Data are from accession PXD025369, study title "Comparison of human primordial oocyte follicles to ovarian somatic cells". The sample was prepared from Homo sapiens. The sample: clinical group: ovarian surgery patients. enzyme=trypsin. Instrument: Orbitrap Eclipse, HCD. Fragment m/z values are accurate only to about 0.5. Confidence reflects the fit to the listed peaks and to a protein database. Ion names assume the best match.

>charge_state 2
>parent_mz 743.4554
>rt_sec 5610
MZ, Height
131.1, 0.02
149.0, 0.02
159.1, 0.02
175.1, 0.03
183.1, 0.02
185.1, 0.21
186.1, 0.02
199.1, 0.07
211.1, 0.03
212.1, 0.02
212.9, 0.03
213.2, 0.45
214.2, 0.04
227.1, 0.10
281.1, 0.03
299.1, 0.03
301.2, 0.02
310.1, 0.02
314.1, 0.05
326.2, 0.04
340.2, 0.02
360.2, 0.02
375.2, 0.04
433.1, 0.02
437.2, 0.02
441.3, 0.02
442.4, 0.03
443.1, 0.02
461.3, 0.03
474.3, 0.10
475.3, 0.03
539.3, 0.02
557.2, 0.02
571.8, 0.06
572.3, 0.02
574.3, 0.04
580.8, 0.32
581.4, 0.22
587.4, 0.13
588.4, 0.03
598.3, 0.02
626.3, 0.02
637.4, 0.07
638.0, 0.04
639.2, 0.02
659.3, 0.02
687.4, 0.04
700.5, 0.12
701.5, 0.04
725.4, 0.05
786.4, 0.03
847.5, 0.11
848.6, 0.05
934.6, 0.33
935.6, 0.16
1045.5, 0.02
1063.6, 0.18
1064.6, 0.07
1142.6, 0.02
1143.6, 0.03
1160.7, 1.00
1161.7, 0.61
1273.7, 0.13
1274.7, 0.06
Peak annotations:
175.1 → y1
375.2 → y3
474.3 → y4
587.4 → y5
700.5 → y6
847.5 → y7
934.6 → y8
1063.6 → y9
1160.7 → y10
580.8 → y10^2
1273.7 → y11
637.4 → y11^2
213.2 → b2
326.2 → b3
786.4 → b7
1143.6 → y10-NH3
571.8 → y10-H2O^2
185.1 → a2
475.3 → y4 13C
588.4 → y5 13C
701.5 → y6 13C
848.6 → y7 13C
935.6 → y8 13C
1064.6 → y9 13C
1161.7 → y10 13C
1274.7 → y11 13C
Suggested sequence: VLLPESFLIVTVR
Estimated confidence: near certain
Formula: C71H120N16O18 | Theoretical neutral mass: 1484.8967 Da | Error: -0.3 ppm | Explained intensity: 78% | Species: Homo sapiens